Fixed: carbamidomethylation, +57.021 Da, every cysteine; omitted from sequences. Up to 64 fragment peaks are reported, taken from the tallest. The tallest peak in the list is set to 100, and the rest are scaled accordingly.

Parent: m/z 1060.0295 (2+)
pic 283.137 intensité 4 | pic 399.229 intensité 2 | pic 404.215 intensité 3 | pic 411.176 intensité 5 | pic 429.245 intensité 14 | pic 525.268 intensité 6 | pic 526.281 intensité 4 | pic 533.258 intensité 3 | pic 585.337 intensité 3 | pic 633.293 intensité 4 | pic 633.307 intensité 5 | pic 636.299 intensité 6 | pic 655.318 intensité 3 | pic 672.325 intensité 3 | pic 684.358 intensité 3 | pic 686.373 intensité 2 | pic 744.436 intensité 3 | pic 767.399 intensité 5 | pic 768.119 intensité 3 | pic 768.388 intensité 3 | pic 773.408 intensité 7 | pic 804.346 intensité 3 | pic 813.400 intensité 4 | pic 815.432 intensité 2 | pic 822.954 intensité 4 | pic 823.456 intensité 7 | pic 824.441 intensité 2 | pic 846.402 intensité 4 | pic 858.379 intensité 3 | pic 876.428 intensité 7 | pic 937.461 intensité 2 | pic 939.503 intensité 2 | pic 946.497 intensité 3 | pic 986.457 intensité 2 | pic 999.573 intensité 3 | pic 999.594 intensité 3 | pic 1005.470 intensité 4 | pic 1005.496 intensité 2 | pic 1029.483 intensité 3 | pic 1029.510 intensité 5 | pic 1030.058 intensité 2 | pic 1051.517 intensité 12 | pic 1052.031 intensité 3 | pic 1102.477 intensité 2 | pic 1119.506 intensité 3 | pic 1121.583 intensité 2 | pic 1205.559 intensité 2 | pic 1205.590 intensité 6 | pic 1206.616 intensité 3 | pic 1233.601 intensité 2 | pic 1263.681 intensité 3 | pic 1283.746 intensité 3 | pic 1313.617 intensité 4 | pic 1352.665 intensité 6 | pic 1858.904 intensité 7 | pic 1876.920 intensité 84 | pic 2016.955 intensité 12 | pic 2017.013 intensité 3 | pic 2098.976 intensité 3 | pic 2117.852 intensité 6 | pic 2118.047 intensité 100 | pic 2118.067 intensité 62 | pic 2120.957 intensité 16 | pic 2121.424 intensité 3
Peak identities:
404.215  y3 +EQK
533.258  y4 +E
876.428  y7 +ELT
1005.470  y8 +E
1205.590  y10 +SL
1352.665  y11 +F
1876.920  y16
525.268  b5
767.399  b7 +EI
846.402  y14-NH3++
1858.904  y16-H2O
636.299  b6-H2O
1051.517  prec-NH3++
Best candidate: EIPANEIFSLEELTEEQK
Confidence: high
Other candidates: -
Elemental formula: C93H147N21O35; Monoisotopic mass: 2118.0368 Da; Neutral mass: 2118.044 Da

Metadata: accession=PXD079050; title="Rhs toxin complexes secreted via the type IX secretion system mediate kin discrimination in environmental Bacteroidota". The sample originates from Chryseobacterium nematophagum. The sample: material: culture supernatant (secreted proteins); time: overnight culture; extract: TCA precipitation. Protease used: trypsin. What were the spectra measured on? timsTOF HT.